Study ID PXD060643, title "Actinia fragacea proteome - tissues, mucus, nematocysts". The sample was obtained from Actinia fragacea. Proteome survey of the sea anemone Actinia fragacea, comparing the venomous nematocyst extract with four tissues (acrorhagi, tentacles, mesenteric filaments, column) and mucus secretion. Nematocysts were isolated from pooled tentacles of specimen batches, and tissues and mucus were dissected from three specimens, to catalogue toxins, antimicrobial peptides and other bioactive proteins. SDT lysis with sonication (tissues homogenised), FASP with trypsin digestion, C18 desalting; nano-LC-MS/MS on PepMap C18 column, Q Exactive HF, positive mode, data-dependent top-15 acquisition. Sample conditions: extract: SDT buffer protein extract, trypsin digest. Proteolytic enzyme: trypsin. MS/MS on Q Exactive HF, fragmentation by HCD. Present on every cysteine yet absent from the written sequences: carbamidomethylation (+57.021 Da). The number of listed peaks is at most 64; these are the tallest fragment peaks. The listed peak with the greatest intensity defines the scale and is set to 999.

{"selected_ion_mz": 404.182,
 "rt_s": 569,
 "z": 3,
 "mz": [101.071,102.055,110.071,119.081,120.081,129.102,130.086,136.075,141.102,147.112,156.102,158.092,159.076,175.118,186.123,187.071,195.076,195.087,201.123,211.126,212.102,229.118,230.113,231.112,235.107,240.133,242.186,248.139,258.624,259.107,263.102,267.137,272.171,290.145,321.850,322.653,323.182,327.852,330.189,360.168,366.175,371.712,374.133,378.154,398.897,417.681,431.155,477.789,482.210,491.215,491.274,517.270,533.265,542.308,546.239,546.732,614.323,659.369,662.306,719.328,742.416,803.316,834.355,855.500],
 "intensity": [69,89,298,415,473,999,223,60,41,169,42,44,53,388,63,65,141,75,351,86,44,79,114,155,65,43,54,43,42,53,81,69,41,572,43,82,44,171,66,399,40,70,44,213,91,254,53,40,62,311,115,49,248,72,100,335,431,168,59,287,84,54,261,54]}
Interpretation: SPSYGGLGDDSR 35% / something else 65%
Observed mass: 1209.524 Da
Fragment assignments:
175.118: y1
360.168: y7++
662.306: b7
719.328: b8
834.355: b9
158.092: y1-NH3
322.653: y6-H2O++
136.075: immonium Y